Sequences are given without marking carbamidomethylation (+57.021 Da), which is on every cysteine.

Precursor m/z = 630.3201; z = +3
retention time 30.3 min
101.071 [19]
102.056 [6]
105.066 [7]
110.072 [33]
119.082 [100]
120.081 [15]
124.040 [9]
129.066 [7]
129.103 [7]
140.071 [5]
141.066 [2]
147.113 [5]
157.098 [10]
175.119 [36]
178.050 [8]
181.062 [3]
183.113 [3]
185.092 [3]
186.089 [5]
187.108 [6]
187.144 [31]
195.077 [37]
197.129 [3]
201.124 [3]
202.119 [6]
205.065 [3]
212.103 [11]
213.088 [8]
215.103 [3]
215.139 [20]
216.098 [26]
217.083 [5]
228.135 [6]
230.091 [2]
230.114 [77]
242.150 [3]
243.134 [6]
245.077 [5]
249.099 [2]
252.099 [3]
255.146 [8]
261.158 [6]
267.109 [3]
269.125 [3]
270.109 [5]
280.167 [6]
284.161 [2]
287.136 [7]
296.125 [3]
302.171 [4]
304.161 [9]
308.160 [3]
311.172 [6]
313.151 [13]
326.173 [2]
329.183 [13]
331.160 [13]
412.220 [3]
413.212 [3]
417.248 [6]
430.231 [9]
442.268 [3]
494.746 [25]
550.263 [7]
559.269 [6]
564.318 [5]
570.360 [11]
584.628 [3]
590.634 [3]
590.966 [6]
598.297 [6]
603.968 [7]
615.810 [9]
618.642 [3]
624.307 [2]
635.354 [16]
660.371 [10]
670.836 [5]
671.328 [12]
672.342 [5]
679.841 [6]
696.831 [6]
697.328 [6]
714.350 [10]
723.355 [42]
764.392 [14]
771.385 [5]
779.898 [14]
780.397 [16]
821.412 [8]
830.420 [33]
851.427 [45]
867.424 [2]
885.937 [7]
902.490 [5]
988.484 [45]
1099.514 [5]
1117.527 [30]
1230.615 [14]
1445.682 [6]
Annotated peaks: 175.119 [y1], 304.161 [y2], 417.248 [y3], 564.318 [y4], 635.354 [y5], 764.392 [y6], 851.427 [y7], 988.484 [y8], 494.746 [y8++], 1117.527 [y9], 559.269 [y9++], 1230.615 [y10], 615.810 [y10++], 679.841 [y11++], 723.355 [y12++], 779.898 [y13++], 830.420 [y14++], 230.114 [b2], 331.160 [b3], 287.136 [y2-NH3], 1099.514 [y9-H2O], 550.263 [y9-H2O++], 670.836 [y11-H2O++], 671.328 [y11-NH3++], 714.350 [y12-H2O++], 771.385 [y13-NH3++], 821.412 [y14-H2O++], 885.937 [y15-NH3++], 212.103 [b2-H2O], 213.088 [b2-NH3], 313.151 [b3-H2O], 202.119 [a2], 183.113 [int. LS-H2O], 187.144 [int. TL-CO], 197.129 [int. TL-H2O], 201.124 [int. LS], 215.139 [int. TL], 216.098 [int. SQ], 217.083 [int. SE], 242.150 [int. QL], 243.134 [int. LE], 249.099 [int. EH-H2O], 261.158 [int. FI], 267.109 [int. EH], 284.161 [int. TLS-H2O], 302.171 [int. TLS], 311.172 [int. LSQ-H2O], 329.183 [int. LSQ], 430.231 [int. QTLS], 442.268 [int. LSQL], 101.071 [imm Q], 102.056 [imm E], 110.072 [imm H], 120.081 [imm F], 780.397 [y13++ iso1]
Possible peptides:
* TQTLSQLEHSEAFIER, 99%
Chemical formula: C81H129N23O29; Share of listed intensity explained: 69%; Cleavages seen: 14 of 15; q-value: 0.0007; Order taken from the database: T1-Q2

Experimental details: Cleaved with trypsin. Instrument and fragmentation method: Q Exactive, HCD.